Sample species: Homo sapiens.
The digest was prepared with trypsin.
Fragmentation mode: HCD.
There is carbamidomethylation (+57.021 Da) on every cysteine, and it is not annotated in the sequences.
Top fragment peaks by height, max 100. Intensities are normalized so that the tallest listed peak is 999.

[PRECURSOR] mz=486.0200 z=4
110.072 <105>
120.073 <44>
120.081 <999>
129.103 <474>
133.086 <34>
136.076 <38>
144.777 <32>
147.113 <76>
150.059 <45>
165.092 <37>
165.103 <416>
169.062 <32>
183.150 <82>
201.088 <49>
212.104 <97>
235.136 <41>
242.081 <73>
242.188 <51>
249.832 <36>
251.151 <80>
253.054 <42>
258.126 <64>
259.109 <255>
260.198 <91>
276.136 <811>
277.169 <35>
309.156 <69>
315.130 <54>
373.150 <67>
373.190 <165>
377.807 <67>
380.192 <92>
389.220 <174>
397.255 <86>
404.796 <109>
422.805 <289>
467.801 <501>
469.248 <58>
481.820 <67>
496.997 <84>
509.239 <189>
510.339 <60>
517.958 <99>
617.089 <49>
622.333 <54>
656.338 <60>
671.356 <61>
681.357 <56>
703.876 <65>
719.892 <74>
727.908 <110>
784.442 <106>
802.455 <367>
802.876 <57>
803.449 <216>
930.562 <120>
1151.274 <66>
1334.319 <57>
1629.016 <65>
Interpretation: FQIPPNAELKYELHLK isolated at M+1
Certainty: 0.60
Next best: FQIPPN[+0.9840]AELKYELHLK 0.30
Protein's organism: Homo sapiens
Observed mass: 1940.051 Da (M+1 peak)
Explained peaks (first sequence):
mz,ion
147.11,y(1)
260.20,y(2)
397.26,y(3)
510.34,y(4)
802.46,y(6)
727.91,y(12) 2+
517.96,y(13) 3+
276.14,b(2)
389.22,b(3)
129.10,y(1)-H2O
242.19,y(2)-H2O
784.44,y(6)-H2O
258.13,b(2)-H2O
259.11,b(2)-NH3
469.25,b(4)-NH3
201.09,int(AE)
212.10,int(PN)
251.15,int(LH)
309.16,int(PPN)
315.13,int(NAE)
380.19,int(ELH)
509.24,int(PPNAE)
110.07,immonium H
120.08,immonium F
136.08,immonium Y